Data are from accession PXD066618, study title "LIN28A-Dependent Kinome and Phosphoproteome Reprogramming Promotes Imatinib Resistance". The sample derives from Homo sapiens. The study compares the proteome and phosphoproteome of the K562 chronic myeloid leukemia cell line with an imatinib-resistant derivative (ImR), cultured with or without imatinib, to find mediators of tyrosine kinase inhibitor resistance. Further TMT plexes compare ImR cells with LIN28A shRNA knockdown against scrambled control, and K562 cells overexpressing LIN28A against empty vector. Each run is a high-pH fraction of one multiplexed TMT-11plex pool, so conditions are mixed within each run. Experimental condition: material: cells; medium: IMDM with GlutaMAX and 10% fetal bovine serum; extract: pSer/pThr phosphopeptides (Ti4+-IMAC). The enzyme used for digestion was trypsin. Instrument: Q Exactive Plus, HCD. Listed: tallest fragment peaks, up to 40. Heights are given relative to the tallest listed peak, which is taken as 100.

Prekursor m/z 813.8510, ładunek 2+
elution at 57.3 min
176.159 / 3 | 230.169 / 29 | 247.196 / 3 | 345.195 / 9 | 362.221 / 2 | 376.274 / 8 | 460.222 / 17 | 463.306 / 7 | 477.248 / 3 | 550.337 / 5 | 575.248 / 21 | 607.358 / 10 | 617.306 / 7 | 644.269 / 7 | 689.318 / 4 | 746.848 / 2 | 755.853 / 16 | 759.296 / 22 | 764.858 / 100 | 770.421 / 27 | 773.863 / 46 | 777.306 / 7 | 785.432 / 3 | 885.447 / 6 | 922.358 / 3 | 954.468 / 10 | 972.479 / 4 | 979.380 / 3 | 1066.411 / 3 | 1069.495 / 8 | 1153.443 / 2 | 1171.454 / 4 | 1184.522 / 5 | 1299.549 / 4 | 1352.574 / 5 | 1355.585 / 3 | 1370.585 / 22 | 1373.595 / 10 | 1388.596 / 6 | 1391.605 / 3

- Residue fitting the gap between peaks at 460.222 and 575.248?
  Subtraction gives 115.026, which matches the residue mass of aspartate (D) (115.027).

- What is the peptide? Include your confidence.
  {"(+229.16)-DDDS(+79.97)DYGSSK(+229.16)": "99%"}

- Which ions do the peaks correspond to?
  376.274 -> y1, 463.306 -> y2, 550.337 -> y3, 607.358 -> y4, 770.421 -> y5, 885.447 -> y6, 345.195 -> b1, 460.222 -> b2, 575.248 -> b3, 954.468 -> y7-H3PO4, 1069.495 -> y8-H3PO4, 1184.522 -> y9-H3PO4, 644.269 -> b4-H3PO4, 759.296 -> b5-H3PO4, 922.358 -> b6-H3PO4, 979.380 -> b7-H3PO4, 1066.411 -> b8-H3PO4, 1153.443 -> b9-H3PO4, 764.858 -> precursor-H3PO4++, 230.169 -> intact tag

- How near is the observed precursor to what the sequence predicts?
  m/z calculated: 813.8505. Resulting error: +0.7 ppm.